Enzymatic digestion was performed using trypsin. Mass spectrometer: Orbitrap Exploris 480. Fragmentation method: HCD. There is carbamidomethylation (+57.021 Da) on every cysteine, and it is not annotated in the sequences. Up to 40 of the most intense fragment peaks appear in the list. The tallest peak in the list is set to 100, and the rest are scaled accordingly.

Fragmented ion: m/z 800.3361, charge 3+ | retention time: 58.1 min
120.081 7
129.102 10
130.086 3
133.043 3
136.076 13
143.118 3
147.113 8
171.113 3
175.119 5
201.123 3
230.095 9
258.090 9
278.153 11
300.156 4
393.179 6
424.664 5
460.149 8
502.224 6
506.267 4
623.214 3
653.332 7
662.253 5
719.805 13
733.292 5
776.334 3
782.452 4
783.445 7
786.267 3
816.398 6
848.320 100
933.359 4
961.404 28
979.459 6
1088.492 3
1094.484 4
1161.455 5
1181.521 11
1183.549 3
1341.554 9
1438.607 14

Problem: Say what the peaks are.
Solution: 147.113 y_1 | 278.153 y_2 | 393.179 y_3 | 506.267 y_4 | 653.332 y_5 | 816.398 y_6 | 979.459 y_7 | 1094.484 y_8 | 1181.521 y_9 | 1341.554 y_10 | 1438.607 y_11 | 719.805 y_11^2 | 502.224 b_4 | 662.253 b_5 | 733.292 b_6 | 848.320 b_7 | 424.664 b_7^2 | 961.404 b_8 | 129.102 y_1-H2O | 130.086 y_1-NH3 | 230.095 PC-CO internal | 258.090 PC internal | 300.156 ADI internal | 460.149 PCSD internal | 623.214 PCSDY internal | 120.081 imm(F) | 133.043 imm(C(cam)) | 136.076 imm(Y)

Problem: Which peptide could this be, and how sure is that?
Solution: TREDCADIPCSDYYFLDMK [99%]

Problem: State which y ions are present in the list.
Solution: y1, y2, y3, y4, y5, y6, y7, y8, y9, y10 and y11.

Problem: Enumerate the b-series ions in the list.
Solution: b4, b5, b6, b7 and b8.

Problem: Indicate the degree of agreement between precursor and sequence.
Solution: By calculation the m/z is 800.3378, which means an error of -2.1 ppm.

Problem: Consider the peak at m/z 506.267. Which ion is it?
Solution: m/z 506.267 is identified as y_4, representing the last 4 residues (LDMK), charge 1+.